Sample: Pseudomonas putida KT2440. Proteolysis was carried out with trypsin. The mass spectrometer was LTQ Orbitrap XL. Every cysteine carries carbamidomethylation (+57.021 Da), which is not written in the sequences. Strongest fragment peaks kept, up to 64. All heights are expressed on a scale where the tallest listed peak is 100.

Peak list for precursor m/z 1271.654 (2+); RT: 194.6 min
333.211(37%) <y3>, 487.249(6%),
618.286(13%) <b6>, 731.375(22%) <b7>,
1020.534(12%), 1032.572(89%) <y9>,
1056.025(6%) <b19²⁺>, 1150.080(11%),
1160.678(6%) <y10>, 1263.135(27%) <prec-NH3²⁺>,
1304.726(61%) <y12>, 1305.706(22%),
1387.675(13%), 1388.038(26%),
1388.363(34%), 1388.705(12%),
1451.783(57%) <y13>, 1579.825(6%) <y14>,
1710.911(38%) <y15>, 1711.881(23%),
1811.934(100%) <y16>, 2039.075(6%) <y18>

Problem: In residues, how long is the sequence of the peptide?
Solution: Residues: 23.

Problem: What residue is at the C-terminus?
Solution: K, lysine.

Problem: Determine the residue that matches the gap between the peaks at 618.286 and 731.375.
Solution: The gap is 113.089, which matches leucine or isoleucine (L/I), residue mass 113.084.

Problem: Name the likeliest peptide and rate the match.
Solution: MISTANITMQFGSKPLFENVSVK, 0.99

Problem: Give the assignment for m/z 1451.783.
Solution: It is y13 at m/z 1451.783: the last 13 residues (FGSKPLFENVSVK), charge 1+.

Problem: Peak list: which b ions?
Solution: b6, b7 and b19.